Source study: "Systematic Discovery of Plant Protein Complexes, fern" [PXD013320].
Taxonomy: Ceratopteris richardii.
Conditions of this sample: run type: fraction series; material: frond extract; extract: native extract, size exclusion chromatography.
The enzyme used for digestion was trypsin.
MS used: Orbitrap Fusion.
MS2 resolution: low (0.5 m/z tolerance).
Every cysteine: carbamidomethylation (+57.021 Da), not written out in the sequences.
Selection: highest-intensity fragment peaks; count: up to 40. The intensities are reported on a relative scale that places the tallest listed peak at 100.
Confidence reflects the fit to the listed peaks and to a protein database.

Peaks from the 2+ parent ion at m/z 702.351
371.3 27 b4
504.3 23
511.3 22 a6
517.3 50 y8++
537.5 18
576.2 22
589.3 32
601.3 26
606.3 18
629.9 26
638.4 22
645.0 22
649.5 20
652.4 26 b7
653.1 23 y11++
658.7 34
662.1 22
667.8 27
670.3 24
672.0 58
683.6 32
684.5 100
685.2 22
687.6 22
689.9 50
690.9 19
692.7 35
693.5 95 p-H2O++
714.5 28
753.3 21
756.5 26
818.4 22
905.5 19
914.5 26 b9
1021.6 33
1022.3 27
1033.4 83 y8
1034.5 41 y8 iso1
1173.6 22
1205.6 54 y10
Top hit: VVGDPALFDEWR, probability 70% / something unlisted, probability 30%
Precursor neutral mass: 1402.687 Da